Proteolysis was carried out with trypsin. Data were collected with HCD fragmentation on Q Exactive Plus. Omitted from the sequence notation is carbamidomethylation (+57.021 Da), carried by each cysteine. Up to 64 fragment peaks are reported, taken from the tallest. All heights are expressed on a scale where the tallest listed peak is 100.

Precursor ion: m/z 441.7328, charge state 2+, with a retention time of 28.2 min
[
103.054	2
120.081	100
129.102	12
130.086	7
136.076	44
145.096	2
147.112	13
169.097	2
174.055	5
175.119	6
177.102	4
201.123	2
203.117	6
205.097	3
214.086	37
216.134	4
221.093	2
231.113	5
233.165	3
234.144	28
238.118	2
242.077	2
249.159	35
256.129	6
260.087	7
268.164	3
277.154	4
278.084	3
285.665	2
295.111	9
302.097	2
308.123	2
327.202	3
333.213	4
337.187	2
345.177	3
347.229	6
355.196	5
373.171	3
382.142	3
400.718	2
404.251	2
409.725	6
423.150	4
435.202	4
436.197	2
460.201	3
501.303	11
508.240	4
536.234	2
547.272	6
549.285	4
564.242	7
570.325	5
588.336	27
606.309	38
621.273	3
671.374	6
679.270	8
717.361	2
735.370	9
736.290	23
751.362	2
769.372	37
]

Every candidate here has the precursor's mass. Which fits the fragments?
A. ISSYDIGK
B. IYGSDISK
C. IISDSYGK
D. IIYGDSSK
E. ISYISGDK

Best fit: B

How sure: high
Matched peaks:
- 136.076: imm(Y)
- 606.309: y6+
- 769.372: y7+
- 249.159: a2+
- 234.144: y2+
- 147.112: y1+
- 129.102: y1-H2O+
- 130.086: y1-NH3+
- 260.087: internal-GSD
- 347.229: y3+
- 277.154: b2+
- 508.240: a5+
- 423.150: internal-YGSD
- 216.134: y2-H2O+
- 549.285: y5+
- 373.171: internal-GSDI
- 308.123: internal-YGS
- 242.077: internal-GSD-H2O
- 751.362: y7-H2O+
- 536.234: b5+